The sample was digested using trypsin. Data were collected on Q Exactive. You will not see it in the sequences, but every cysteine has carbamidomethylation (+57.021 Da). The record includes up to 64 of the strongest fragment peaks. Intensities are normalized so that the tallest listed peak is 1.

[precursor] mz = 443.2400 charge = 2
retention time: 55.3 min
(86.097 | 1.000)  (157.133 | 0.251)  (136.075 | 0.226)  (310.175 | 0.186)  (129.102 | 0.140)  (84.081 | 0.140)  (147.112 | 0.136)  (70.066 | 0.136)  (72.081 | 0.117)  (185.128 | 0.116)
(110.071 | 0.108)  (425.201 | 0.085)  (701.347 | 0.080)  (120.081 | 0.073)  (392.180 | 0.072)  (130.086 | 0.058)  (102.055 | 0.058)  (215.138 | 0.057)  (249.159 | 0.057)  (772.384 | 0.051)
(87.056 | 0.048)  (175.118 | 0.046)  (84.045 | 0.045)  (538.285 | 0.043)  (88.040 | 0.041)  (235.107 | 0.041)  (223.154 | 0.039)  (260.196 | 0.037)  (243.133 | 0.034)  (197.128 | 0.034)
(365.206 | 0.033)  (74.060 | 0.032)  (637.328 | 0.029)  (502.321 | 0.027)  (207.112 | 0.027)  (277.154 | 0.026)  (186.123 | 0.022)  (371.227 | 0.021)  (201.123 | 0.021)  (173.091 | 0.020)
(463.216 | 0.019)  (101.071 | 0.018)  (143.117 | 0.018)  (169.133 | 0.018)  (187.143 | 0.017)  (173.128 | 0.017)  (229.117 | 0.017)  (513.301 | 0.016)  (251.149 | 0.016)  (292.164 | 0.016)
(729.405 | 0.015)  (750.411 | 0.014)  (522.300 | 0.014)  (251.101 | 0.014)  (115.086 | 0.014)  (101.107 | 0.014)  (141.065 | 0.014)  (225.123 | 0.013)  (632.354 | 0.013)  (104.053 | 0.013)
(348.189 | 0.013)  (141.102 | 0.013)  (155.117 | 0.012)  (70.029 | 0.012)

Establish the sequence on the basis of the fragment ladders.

Precursor m/z = 443.2400, charge = 2+, neutral mass = 884.465 Da.

y-ion series, C-terminus onward, starting at 19.018 (water plus a proton):
y1 147.112: +128.094 = K
y2 310.175: +163.063 = Y
y3 425.201: +115.026 = D
y4 538.285: +113.084 = L/I
y5 701.347: +163.062 = Y
y6 772.384: +71.037 = A
What remains between the final y ion and the whole peptide (MH+)? 113.09 = L/I

b series (read from the N-terminus; start 1.007, a proton):
b2 185.128: +184.121 = a gap (could be A + L/I, in either order)
b3 348.189: +163.061 = Y

The match is LAYIDYK (calculated mass 884.464 Da). Note that the steps do not separate L from I.

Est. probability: 0.99
Interpreted peaks: [(84.081, "K-NH3 immonium"), (86.097, "L/I immonium"), (88.040, "D immonium"), (101.107, "K immonium"), (129.102, "y1-H2O"), (130.086, "y1-NH3"), (136.075, "Y immonium"), (147.112, "y1"), (157.133, "a2"), (185.128, "b2"), (201.123, "int. ID-CO"), (207.112, "int. AY-CO"), (229.117, "int. ID"), (235.107, "int. AY"), (249.159, "int. YI-CO"), (277.154, "int. YI"), (292.164, "y2-H2O"), (310.175, "y2"), (348.189, "b3"), (392.180, "int. YID"), (425.201, "y3"), (463.216, "int. AYID"), (538.285, "y4"), (701.347, "y5"), (772.384, "y6")]